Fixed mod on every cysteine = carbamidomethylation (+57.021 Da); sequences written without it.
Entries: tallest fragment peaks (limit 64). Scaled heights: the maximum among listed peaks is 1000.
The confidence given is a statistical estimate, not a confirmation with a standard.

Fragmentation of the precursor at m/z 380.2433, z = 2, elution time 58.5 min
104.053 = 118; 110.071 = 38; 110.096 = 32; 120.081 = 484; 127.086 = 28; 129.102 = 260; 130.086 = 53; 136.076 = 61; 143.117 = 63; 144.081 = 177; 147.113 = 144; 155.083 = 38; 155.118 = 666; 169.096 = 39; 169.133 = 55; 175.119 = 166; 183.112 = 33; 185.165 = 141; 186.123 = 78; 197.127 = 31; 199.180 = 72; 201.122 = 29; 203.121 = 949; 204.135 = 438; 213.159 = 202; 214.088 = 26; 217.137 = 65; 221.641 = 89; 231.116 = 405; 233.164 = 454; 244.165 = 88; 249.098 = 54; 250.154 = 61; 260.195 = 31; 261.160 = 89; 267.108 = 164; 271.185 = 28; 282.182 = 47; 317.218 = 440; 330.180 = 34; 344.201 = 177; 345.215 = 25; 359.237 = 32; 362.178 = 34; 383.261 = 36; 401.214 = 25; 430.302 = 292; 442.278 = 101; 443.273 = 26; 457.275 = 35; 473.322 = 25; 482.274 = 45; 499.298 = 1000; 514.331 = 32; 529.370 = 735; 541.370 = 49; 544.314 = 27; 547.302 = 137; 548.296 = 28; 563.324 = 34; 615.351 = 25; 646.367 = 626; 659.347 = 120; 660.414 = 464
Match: VMVLIGK, 99%
Mods: none
Error: -0.5 ppm
Share of listed intensity explained: 43%
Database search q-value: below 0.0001
Precursor neutral mass: 758.472 Da
Order taken from the database: none
Marked peaks:
104.053 = 118 <immonium M>; 110.071 = 38 <?>; 110.096 = 32 <?>; 120.081 = 484 <?>; 127.086 = 28 <?>; 129.102 = 260 <y(1)-18>; 130.086 = 53 <y(1)-17>; 136.076 = 61 <?>; 143.117 = 63 <?>; 144.081 = 177 <?>; 147.113 = 144 <y(1)>; 155.083 = 38 <?>; 155.118 = 666 <?>; 169.096 = 39 <?>; 169.133 = 55 <?>; 175.119 = 166 <?>; 183.112 = 33 <?>; 185.165 = 141 <?>; 186.123 = 78 <y(2)-18>; 197.127 = 31 <?>; 199.180 = 72 <?>; 201.122 = 29 <?>; 203.121 = 949 <a(2)>; 204.135 = 438 <y(2)>; 213.159 = 202 <?>; 214.088 = 26 <?>; 217.137 = 65 <?>; 221.641 = 89 <?>; 231.116 = 405 <b(2)>; 233.164 = 454 <?>; 244.165 = 88 <?>; 249.098 = 54 <?>; 250.154 = 61 <?>; 260.195 = 31 <?>; 261.160 = 89 <?>; 267.108 = 164 <?>; 271.185 = 28 <?>; 282.182 = 47 <?>; 317.218 = 440 <y(3)>; 330.180 = 34 <?>; 344.201 = 177 <int MVL>; 345.215 = 25 <?>; 359.237 = 32 <?>; 362.178 = 34 <?>; 383.261 = 36 <?>; 401.214 = 25 <?>; 430.302 = 292 <y(4)>; 442.278 = 101 <?>; 443.273 = 26 <b(4)>; 457.275 = 35 <?>; 473.322 = 25 <?>; 482.274 = 45 <?>; 499.298 = 1000 <?>; 514.331 = 32 <?>; 529.370 = 735 <y(5)>; 541.370 = 49 <?>; 544.314 = 27 <?>; 547.302 = 137 <?>; 548.296 = 28 <?>; 563.324 = 34 <?>; 615.351 = 25 <?>; 646.367 = 626 <?>; 659.347 = 120 <?>; 660.414 = 464 <y(6)>

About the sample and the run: Digestion: trypsin. Which instrument and fragmentation? Orbitrap Exploris 480 and HCD.